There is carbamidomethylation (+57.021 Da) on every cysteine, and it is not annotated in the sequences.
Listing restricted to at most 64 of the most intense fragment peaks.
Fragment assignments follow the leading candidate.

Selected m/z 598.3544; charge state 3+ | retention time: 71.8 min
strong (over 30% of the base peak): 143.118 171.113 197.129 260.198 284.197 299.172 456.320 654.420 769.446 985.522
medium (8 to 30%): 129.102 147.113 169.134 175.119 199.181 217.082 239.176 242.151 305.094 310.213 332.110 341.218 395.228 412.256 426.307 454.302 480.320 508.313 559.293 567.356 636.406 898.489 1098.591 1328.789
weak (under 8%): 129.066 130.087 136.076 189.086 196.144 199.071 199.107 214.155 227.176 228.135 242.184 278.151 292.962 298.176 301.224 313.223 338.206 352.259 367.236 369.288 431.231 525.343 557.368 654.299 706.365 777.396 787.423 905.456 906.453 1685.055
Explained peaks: y1 +K = 147.113, y2 +I = 260.198, y4 +PV = 456.320, y5 +T = 557.368, y6 +P = 654.420, y7 +D = 769.446, y8 +E = 898.489, y9 +S = 985.522, b2 +GL = 171.113, b3 +I = 284.197, b5 +LG = 454.302, y1-H2O = 129.102, y1-NH3 = 130.087, y6-H2O = 636.406, a2 = 143.118, a5 = 426.307, int(PV-CO) = 169.134, int(SE-CO) = 189.086, int(PV) = 197.129, int(SE-H2O) = 199.071, int(PT) = 199.107, int(LI-CO) = 199.181, int(LQ-CO) = 214.155, int(SE) = 217.082, int(LI) = 227.176, int(LQ) = 242.151, int(TPV) = 298.176, int(GLQ) = 299.172, int(PVI) = 310.213, int(SED) = 332.110, int(PTPV) = 395.228, int(LGLQ) = 412.256, int(PTPVI) = 508.313
Shortlist:
- GLILGLQLSEDPTPVIK	0.99
Calculated monoisotopic mass: 1792.0346 Da; Precursor mass error: +3.8 ppm; Backbone bonds with an ion: 11 of 16; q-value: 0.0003; Protein match: acetylornithine transaminase (SMACR_04149, A0A8S8ZNZ3); Protein positions: 393-409; Measured neutral mass: 1792.041 Da

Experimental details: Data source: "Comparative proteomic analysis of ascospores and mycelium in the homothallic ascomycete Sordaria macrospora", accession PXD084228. Species: Sordaria macrospora. Sample details: genotype: wild type; medium: SWG medium. The proteins had been digested by trypsin. Run on Q Exactive HF, fragmented with HCD.